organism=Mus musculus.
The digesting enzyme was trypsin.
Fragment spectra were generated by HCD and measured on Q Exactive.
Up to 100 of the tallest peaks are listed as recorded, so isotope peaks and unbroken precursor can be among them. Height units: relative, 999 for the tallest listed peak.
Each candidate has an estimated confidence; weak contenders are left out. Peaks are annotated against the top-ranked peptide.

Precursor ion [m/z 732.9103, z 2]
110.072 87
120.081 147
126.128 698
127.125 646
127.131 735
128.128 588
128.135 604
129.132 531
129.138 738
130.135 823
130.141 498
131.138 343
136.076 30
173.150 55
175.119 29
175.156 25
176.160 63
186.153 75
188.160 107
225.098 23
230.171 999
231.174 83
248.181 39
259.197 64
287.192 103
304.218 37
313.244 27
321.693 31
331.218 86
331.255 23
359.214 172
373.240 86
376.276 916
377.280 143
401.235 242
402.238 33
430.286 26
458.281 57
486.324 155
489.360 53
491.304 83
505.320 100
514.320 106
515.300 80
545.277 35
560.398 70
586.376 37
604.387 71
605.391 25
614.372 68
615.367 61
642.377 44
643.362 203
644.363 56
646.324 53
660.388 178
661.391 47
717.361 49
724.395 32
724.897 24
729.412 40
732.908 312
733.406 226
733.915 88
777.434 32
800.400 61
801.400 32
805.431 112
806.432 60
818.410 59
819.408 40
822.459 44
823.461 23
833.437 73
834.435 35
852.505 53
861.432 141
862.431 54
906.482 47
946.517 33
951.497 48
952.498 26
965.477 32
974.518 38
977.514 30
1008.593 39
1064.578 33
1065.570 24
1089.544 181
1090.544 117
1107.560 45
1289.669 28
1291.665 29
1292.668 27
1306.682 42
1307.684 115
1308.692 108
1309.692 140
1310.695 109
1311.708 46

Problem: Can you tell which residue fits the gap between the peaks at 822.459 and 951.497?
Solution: The separation is 129.038, consistent with glutamate (E) at residue mass 129.043.

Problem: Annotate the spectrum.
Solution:
y1 376.28
y2 491.30
y3 604.39
y4 822.46
y5 951.50
y6 1064.58
b1 287.19
b2 401.24
b3 514.32
b4 643.36
b5 861.43
b6 974.52
b7 1089.54
y3-H2O 586.38
y4-NH3 805.43
a1 259.20
a2 373.24
a3 486.32
a4 615.37
a5 833.44
a6 946.52
prec-NH3^2 724.40
prec^2 732.91
cleaved tag 230.17
tag reporter 126.13
tag reporter 127.13
tag reporter 127.13
tag reporter 128.13
tag reporter 128.14
tag reporter 129.13
tag reporter 129.14
tag reporter 130.14
tag reporter 130.14
tag reporter 131.14
cleaved tag isotope 231.17
y1 isotope 377.28
b2 isotope 402.24
y3 isotope 605.39
b4 isotope 644.36
prec-NH3^2 isotope 724.90
prec^2 isotope 733.41
y4-NH3 isotope 806.43
y4 isotope 823.46
a5 isotope 834.44
b5 isotope 862.43
y5 isotope 952.50
b7 isotope 1090.54

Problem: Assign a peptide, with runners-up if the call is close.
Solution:
* [+229.1629]-GNLEW[+31.9898]LDK[+229.1629] (confidence 0.90)

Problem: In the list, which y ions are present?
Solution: y1, y2, y3, y4, y5 and y6.

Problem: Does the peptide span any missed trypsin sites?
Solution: Zero.

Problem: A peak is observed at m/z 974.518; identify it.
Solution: The peak at m/z 974.518 is b6: the first 6 residues (GNLEWL), charge 1+.

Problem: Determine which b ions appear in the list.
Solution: b1, b2, b3, b4, b5, b6 and b7.